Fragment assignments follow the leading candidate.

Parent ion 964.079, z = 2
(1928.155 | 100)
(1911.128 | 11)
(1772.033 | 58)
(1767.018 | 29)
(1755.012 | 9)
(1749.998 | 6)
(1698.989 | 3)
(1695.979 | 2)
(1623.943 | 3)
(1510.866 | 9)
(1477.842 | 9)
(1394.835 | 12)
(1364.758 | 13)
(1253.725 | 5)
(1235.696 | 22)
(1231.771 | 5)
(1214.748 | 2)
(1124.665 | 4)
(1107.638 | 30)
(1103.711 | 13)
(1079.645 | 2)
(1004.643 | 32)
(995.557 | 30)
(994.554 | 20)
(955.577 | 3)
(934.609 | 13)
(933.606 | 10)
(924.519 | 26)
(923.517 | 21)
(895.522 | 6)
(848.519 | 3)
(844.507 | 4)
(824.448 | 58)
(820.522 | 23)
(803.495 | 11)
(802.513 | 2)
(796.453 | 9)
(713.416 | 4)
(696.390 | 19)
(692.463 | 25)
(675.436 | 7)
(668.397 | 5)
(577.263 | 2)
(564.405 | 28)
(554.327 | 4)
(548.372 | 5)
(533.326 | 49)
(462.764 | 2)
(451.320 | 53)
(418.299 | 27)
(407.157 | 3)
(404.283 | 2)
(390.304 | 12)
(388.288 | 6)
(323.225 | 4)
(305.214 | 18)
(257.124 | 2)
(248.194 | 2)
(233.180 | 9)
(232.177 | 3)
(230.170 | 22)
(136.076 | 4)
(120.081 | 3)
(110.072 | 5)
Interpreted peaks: 451.320 (y1+); 564.405 (y2+); 692.463 (y3+); 820.522 (y4+); 933.606 (y5+); 1004.643 (y6+); 1103.711 (y7+); 1231.771 (y8+); 1394.835 (y9+); 418.299 (b1+); 533.326 (b2+); 696.390 (b3+); 824.448 (b4+); 923.517 (b5+); 994.554 (b6+); 1107.638 (b7+); 1235.696 (b8+); 675.436 (y3-NH3+); 802.513 (y4-H2O+); 803.495 (y4-NH3+); 1214.748 (y8-NH3+); 390.304 (a1+); 668.397 (a3+); 796.453 (a4+); 895.522 (a5+); 1079.645 (a7+); 257.124 (internal-QQ); 407.157 (internal-DYQ); 136.076 (immonium Y); 305.214 (cleaved tag)
Proposed peptide: (+304.21)-LDYQVALQQLK(+304.21) (confidence 0.99)
PTMs: a TMTpro tag on the N-terminus and a TMTpro tag on K11
Elemental formula: C76[13C]14H149N17[15N]4O24
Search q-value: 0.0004
Source protein: ATP synthase subunit b (ATP5PB, A0A9F2KV11)
Stretches of unproven order: none

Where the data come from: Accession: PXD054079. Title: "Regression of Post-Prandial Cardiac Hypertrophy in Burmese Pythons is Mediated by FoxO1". The sample was prepared from Python bivittatus. For digestion, trypsin was used. Note that the instrument was Q Exactive HF-X. The peak lists were processed by MaxQuant, which moves fragments of known charge to their 1+ m/z.